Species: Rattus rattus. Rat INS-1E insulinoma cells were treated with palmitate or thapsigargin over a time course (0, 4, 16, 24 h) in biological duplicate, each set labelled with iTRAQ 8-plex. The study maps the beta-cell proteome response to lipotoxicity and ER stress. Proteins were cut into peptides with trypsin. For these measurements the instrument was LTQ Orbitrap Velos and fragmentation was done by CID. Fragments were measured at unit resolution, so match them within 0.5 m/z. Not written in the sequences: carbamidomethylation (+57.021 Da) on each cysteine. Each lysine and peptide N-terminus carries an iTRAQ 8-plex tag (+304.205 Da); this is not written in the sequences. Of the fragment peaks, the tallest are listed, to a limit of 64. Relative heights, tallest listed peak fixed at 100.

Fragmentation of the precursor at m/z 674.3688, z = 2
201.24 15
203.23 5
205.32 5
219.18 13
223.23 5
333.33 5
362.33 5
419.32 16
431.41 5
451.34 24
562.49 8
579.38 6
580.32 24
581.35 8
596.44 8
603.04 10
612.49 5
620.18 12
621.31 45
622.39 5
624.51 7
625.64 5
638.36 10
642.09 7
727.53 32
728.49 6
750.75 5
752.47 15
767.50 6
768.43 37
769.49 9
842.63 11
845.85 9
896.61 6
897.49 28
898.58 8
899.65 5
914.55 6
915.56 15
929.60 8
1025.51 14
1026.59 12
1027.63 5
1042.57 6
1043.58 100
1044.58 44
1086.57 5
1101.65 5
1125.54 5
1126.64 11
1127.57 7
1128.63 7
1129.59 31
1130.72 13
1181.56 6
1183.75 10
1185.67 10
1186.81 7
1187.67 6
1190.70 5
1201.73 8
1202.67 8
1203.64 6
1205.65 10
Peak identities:
- y1 +K, 451.34
- y2 +E, 580.32
- y4 +GD, 752.47
- b1 +G, 362.33
- b3 +SF, 596.44
- b5 +GD, 768.43
- b6 +E, 897.49
- b2-18, 431.41
- b3-17, 579.38
- y2 iso1, 581.35
- b5 iso1, 769.49
- b6 iso1, 898.58
Assignment: GSFGDEK (prob. 98%)
Calculated mass: 1346.7292 Da
Bonds covered: 4 of 6
Measured neutral mass: 1346.723 Da
Residues whose order the peaks leave open: S2-F3, G4-D5